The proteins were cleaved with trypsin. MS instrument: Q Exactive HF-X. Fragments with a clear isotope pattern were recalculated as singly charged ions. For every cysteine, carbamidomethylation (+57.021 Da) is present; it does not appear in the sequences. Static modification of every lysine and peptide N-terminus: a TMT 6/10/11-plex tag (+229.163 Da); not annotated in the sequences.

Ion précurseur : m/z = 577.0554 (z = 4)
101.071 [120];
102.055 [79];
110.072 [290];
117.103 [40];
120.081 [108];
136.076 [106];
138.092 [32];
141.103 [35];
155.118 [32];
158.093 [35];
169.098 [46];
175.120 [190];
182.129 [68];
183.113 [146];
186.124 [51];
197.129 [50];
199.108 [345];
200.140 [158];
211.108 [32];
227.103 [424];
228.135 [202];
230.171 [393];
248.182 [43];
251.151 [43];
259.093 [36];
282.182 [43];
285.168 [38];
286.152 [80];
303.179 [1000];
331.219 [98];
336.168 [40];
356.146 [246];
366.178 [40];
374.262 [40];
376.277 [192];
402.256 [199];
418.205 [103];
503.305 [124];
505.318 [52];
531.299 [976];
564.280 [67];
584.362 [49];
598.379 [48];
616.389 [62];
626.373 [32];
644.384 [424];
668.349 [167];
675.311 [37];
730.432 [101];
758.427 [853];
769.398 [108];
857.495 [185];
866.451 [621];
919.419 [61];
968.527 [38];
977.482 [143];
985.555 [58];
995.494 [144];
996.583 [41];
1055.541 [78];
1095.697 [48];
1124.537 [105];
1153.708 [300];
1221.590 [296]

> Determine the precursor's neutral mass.
That works out to 2304.192 Da: (m/z − 1.00728) × 4.

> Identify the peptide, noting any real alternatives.
TAELNVQVPEEPTHLDQR, probability 99%

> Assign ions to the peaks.
101.071 = immonium Q, 102.055 = immonium E, 110.072 = immonium H, 158.093 = y1-17, 175.120 = y1, 197.129 = int. VP, 199.108 = int. PT, 200.140 = int. LN-28, 227.103 = int. PE, 228.135 = int. LN, 230.171 = intact tag, 251.151 = int. HL, 259.093 = int. EE, 285.168 = y2-18, 286.152 = y2-17, 303.179 = y2, 331.219 = b1, 336.168 = int. PTH, 356.146 = int. PEE, 366.178 = int. HLD, 374.262 = a2, 402.256 = b2, 418.205 = y3, 503.305 = a3, 531.299 = b3, 564.280 = int. PTHLD, 616.389 = a4, 626.373 = b4-18, 644.384 = b4, 668.349 = y5, 730.432 = a5, 758.427 = b5, 769.398 = y6, 857.495 = b6, 866.451 = y7, 968.527 = b7-17, 977.482 = y8-18, 985.555 = b7, 995.494 = y8, 1124.537 = y9, 1221.590 = y10

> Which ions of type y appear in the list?
y1, y2, y3, y5, y6, y7, y8, y9 and y10.

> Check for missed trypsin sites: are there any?
None.